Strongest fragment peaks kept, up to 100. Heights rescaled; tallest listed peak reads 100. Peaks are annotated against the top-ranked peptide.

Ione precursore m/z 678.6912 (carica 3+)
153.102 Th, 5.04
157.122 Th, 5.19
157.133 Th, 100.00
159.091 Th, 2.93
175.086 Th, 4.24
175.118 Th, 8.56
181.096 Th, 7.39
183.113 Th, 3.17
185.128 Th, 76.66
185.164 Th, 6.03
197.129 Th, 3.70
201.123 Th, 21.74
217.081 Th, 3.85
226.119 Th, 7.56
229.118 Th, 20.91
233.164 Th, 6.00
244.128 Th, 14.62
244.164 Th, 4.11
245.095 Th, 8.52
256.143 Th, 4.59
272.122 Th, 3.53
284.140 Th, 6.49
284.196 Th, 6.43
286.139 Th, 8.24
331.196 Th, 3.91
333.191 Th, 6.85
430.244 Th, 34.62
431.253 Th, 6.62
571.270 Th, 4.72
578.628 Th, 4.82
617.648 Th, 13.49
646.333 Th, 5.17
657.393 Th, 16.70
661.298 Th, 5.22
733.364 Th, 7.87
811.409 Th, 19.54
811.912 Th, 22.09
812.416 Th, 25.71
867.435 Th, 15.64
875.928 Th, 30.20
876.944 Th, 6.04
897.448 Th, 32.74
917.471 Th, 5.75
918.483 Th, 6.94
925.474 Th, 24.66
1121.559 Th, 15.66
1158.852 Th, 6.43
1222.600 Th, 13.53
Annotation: 333.19 y2+, 430.24 y3+, 917.47 y7+, 1121.56 y9+, 1222.60 y10+, 733.36 y12++, 811.41 y14++, 875.93 y15++, 925.47 y16++, 185.13 b2+, 284.20 b3+, 157.13 a2+, 201.12 int. VE-CO, 229.12 int. VE, 244.13 int. DK, 256.14 int. PW-CO, 272.12 int. GVD, 284.14 int. PW, 286.14 int. VEG, 159.09 imm. W, 811.91 y14++ isotope, 812.42 y14++ 2nd isotope
Interpretation: AIVEGVDKTGFTKEEPWK
Match confidence: 99%
PTMs: none; Molecular formula: C93H144N22O29; Share of listed intensity explained: 70%; Protein match: Nitrite oxidoreductase beta subunit (nxrB, U6BKS5); Observed mass: 2033.052 Da; Residues the ladder does not order: A1-I2, G5-V6, D7-K8, G10-F11, T12-E15, W17-K18

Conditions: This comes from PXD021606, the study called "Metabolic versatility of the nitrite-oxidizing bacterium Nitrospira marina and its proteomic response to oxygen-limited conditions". The sample comes from Nitrospira marina Nb-295. Sample details: strain: Nb-295; material: cells. Proteins were digested with trypsin. Spectra were acquired on Q Exactive.